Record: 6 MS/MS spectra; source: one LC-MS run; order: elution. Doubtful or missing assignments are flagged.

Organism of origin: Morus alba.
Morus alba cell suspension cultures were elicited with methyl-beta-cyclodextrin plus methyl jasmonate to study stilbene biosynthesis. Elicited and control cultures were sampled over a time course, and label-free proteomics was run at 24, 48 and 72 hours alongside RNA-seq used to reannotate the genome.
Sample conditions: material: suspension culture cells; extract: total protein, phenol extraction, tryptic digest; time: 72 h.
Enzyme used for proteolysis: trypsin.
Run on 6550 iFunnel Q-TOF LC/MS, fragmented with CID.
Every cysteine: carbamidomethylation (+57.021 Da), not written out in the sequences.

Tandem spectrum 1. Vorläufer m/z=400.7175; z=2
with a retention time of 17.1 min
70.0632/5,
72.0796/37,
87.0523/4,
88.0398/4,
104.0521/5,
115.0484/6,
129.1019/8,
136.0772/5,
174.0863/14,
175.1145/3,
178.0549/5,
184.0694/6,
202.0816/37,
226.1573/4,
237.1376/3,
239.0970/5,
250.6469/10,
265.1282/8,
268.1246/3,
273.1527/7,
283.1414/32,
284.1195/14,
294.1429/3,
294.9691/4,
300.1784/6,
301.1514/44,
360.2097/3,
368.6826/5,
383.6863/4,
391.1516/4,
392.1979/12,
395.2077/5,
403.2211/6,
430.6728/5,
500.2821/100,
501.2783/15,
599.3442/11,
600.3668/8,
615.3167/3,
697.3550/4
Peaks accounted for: no ion series assigned
Ranked matches: not identified

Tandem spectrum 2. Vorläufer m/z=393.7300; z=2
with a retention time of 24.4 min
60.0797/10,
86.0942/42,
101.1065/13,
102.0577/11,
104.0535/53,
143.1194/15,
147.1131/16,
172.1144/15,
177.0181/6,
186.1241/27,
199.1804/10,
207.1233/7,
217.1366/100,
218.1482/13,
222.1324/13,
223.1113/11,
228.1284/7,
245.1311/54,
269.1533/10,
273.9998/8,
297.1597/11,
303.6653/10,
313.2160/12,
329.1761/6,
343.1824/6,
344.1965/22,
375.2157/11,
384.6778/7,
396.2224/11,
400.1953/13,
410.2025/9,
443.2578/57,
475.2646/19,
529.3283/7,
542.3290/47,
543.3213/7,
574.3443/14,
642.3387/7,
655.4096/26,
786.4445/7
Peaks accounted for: 147.11: y1, 443.26: y4, 222.13: y4^2, 542.33: y5, 655.41: y6, 245.13: b2, 344.20: b3, 329.18: y3-NH3, 217.14: a2, 786.44: precursor, 396.22: internal VPAQ, 86.09: imm L/I, 101.11: imm K, 104.05: imm M
Ranked matches:
1. MLVPAQK, probability 0.90
Error: -1.9 ppm; Share of listed intensity explained: 62%

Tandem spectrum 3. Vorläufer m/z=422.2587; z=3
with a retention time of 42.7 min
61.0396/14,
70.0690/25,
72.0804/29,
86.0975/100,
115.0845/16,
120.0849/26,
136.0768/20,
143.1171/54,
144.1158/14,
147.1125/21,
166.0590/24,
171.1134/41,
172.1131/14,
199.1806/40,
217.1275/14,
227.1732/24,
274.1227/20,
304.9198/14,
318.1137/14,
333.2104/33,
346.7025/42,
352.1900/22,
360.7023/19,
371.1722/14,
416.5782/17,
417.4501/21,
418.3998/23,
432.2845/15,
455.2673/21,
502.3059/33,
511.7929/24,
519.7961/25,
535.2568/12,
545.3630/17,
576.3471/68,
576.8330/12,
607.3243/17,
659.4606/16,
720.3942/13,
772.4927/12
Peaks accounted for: 147.11: y1, 333.21: y3, 432.28: y4, 545.36: y5, 772.49: y7, 519.80: y9^2, 576.35: y10^2, 227.17: b2, 607.32: b5, 720.39: b6, 360.70: b6^2, 352.19: b6-NH3^2, 199.18: a2, 416.58: precursor-NH3^3, 72.08: imm V, 86.10: imm L/I
Ranked matches:
1. IIEHNILVVSK, probability 0.99
Error: -0.6 ppm; Share of listed intensity explained: 47%

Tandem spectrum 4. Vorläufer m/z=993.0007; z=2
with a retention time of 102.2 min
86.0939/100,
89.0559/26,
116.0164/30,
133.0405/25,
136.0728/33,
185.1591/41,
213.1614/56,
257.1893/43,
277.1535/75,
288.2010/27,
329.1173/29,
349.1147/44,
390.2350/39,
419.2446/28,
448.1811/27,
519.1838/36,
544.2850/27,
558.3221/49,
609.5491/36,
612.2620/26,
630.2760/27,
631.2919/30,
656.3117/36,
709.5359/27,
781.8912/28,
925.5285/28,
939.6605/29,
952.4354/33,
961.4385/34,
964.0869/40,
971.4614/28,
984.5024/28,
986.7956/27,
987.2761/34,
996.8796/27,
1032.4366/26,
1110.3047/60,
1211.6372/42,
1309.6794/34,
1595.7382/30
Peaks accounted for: 419.24: y4, 1595.74: y15, 277.15: b2, 390.24: b3, 558.32: b5, 349.11: internal STC, 86.09: imm L/I, 133.04: imm C(cam), 136.07: imm Y
Ranked matches:
1. YLLPALFDPSTSTCSTLV, probability 0.60

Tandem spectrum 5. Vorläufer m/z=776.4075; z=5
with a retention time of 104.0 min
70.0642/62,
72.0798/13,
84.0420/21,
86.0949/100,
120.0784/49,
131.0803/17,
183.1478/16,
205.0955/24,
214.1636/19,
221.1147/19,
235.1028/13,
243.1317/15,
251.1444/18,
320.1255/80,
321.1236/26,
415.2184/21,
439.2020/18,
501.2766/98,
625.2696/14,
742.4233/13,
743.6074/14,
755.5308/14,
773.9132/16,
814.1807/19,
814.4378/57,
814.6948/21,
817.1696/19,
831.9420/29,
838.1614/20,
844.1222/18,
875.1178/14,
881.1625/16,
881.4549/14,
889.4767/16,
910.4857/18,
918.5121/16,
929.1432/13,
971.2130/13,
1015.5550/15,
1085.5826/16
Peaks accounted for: 501.28: y4, 251.14: y4^2, 742.42: y6, 205.10: b2, 320.13: b3, 625.27: b6, 910.49: y16-H2O^2, 415.22: internal VSLD, 70.06: imm P, 72.08: imm V, 86.09: imm L/I, 120.08: imm F
Ranked matches:
1. FGDFSAPLDEALIHVSLDLSGRPHLGYDLQIPTQR, probability 0.60

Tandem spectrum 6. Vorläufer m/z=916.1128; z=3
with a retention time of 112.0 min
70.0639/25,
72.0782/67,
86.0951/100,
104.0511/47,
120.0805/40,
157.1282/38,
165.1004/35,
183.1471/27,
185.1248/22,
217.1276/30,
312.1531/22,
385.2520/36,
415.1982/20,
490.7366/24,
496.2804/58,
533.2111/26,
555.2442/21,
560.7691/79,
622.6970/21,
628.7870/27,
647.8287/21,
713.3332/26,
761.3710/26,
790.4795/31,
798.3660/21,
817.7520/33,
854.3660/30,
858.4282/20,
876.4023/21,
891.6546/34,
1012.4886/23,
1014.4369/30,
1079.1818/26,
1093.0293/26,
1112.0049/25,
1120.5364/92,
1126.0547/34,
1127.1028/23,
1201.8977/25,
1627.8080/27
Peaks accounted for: 385.25: y3, 761.37: y7, 876.40: y8, 1120.54: y10, 560.77: y10^2, 185.12: b2, 496.28: b5, 312.15: internal PDV, 70.06: imm P, 72.08: imm V, 86.10: imm L/I, 104.05: imm M, 120.08: imm F
Ranked matches:
1. ALPDVPMPGVAGGMFSVPFDMGGMPLR, probability 0.60